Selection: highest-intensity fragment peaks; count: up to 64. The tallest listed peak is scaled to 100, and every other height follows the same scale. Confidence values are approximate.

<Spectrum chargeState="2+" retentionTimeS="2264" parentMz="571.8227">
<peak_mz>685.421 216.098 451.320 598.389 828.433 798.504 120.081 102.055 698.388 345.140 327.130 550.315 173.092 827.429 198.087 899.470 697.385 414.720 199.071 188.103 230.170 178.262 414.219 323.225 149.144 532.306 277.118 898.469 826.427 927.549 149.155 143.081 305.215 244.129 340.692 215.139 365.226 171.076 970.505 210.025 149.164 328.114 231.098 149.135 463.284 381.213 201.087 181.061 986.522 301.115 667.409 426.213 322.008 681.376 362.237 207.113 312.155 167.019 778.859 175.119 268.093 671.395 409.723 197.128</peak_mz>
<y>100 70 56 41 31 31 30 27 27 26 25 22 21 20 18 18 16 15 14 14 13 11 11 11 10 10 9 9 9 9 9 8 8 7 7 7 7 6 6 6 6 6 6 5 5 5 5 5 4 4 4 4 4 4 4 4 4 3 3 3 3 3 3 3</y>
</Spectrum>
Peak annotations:
y1+ +K[TMTpro]: 451.320
y3+ +FS: 685.421
y4+ +L: 798.504
b3+ +[Acetyl]-NST: 345.140
y3-H2O+: 667.409
b3-H2O+: 327.130
b3-NH3+: 328.114
a2+: 216.098
imm. F: 120.081
intact tag: 305.215
Possible sequences:
- [Acetyl]-NSTLFSK[TMTpro] - 70%
- [Acetyl]-NSTLSFK[TMTpro] - 10%
- another sequence or form - 20%
These differ by one swap of neighbours.
Precursor neutral mass: 1141.631 Da

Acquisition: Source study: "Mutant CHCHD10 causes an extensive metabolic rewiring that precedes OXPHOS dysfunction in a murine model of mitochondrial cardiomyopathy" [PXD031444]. The sample is from Mus musculus. Conditions of this sample: material: heart. The protein sample was treated with trypsin for digestion. These are HCD spectra acquired on Orbitrap Fusion Lumos.